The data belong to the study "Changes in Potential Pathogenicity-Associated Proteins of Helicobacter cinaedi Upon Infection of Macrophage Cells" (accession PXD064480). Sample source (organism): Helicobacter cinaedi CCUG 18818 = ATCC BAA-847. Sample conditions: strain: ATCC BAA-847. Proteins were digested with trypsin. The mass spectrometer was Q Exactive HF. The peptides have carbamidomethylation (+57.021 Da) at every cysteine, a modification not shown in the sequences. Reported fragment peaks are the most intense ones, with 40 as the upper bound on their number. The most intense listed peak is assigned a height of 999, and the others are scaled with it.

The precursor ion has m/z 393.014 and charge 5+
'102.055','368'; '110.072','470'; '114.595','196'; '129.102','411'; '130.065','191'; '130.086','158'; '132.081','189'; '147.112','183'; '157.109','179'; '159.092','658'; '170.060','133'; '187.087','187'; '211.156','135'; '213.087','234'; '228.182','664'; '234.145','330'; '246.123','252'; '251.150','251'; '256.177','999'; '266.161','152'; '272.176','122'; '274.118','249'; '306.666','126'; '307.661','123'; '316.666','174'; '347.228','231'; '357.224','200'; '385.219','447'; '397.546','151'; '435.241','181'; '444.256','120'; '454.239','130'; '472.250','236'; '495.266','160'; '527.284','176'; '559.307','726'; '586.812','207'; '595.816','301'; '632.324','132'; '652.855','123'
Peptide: RVESWIHTQHKPDISK
How sure: 0.99
Modifications: none
Molecular formula: C87H137N27O25
Calculated mass: 1960.0279 Da
Share of listed intensity explained: 81%
Cleavages seen: 10 of 15
Protein: Fumarate reductase iron-sulfur subunit (frdB, A0AAI8MPD6)
Protein positions: 123-138
Neutral mass: 1960.034 Da
Stretches of unproven order: R1-V2, T8-K11, P12-D13
Fragment ions:
'102.055','368' [Imm-E]; '110.072','470' [Imm-H]; '114.595','196' [unassigned]; '129.102','411' [y1-H2O]; '130.065','191' [unassigned]; '130.086','158' [y1-NH3]; '132.081','189' [unassigned]; '147.112','183' [y1]; '157.109','179' [unassigned]; '159.092','658' [Imm-W]; '170.060','133' [unassigned]; '187.087','187' [unassigned]; '211.156','135' [unassigned]; '213.087','234' [internal PD]; '228.182','664' [a2]; '234.145','330' [y2]; '246.123','252' [internal SW-CO]; '251.150','251' [internal IH]; '256.177','999' [b2]; '266.161','152' [internal HK]; '272.176','122' [unassigned]; '274.118','249' [internal SW]; '306.666','126' [unassigned]; '307.661','123' [unassigned]; '316.666','174' [unassigned]; '347.228','231' [y3]; '357.224','200' [a3]; '385.219','447' [b3]; '397.546','151' [y10(3+)]; '435.241','181' [y11(3+)]; '444.256','120' [a4]; '454.239','130' [b4-H2O]; '472.250','236' [b4]; '495.266','160' [internal TQHK]; '527.284','176' [y9(2+)]; '559.307','726' [y5]; '586.812','207' [y10-H2O(2+)]; '595.816','301' [y10(2+)]; '632.324','132' [unassigned]; '652.855','123' [unassigned]